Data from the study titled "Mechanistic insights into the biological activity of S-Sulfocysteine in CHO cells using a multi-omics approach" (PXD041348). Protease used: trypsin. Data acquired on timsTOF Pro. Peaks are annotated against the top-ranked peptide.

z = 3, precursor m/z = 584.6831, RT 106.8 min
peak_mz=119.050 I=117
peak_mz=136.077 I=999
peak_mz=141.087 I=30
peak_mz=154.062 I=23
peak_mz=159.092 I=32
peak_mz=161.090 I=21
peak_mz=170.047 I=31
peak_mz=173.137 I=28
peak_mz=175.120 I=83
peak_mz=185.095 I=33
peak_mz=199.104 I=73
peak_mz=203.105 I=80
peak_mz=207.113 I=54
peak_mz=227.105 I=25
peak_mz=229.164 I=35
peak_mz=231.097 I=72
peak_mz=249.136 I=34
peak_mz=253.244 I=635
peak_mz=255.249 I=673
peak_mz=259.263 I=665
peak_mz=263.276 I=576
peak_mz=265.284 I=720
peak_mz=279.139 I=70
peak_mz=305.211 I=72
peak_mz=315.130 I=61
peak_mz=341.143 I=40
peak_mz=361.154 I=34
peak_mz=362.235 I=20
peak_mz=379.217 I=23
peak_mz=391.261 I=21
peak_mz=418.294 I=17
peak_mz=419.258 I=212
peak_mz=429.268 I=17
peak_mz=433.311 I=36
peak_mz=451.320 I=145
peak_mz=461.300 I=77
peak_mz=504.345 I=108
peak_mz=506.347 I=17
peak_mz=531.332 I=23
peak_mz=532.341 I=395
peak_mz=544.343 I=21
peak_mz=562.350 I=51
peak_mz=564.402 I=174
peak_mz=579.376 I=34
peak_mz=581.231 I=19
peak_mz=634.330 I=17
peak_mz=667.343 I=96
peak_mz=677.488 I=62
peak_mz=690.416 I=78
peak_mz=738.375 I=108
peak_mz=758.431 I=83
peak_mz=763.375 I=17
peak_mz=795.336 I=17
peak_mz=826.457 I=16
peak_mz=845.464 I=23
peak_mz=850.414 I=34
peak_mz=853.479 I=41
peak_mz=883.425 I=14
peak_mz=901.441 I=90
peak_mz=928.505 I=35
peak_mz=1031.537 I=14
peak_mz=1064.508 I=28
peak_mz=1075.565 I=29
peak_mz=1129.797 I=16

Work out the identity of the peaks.
y1 +K[+304.2071] = 451.320 | y2 +L = 564.402 | y3 +I = 677.488 | b1 +[+304.2071]-N = 419.258 | b2 +I = 532.341 | b4 +PE = 758.431 | b5 +S = 845.464 | b7 +TE = 1075.565 | y1-18 = 433.311 | b6-18 = 928.505 | a1 = 391.261 | a2 = 504.345

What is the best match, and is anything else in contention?
[+304.2071]-NIPESTEILK[+304.2071]
Posterior probability: 99%
Likely co-fragmented peptide: [+304.2071]-GVTQYYAYVTER (3+, m/z 585.31): y1 = 175.120 | b3 = 562.350 | y5 = 667.343 | y6 = 738.375 | b5 = 853.479 | y7 = 901.441 | y8 = 1064.508